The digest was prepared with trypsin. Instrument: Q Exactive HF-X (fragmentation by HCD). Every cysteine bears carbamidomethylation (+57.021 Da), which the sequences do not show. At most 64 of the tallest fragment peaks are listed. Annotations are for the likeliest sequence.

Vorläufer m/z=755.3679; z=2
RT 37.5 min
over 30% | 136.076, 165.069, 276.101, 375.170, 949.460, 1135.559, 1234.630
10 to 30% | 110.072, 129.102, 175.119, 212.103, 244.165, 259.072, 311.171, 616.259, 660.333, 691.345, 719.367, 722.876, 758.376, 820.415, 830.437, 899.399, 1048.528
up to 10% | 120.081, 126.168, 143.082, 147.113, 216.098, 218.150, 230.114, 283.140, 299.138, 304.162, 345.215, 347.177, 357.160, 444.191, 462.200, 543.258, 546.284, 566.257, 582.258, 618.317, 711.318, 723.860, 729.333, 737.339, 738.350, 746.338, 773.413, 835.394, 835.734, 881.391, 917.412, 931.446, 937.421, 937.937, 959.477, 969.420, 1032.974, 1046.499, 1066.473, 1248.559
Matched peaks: 175.12 = y1+; 212.10 = b2-CH4SO+; 259.07 = b2-NH3+; 276.10 = b2+; 304.16 = y2+; 311.17 = b3-CH4SO+; 347.18 = a3+; 357.16 = b3-H2O+; 375.17 = b3+; 444.19 = b4-H2O+; 462.20 = b4+; 543.26 = b5-H2O+; 618.32 = y5+; 719.37 = y6+; 820.42 = y7+; 931.45 = y8-H2O+; 949.46 = y8+; 1048.53 = y9+; 1135.56 = y10+; 1234.63 = y11+
Plausible peptides:
* M(+15.99)QVSVETTSNIER	probable
PTMs: oxidation on M1
Elemental formula: C60H104N18O25S
Theoretical neutral mass: 1508.7141 Da
Mass error: +4.7 ppm
Bonds covered: 9 of 12
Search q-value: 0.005
Neutral mass: 1508.721 Da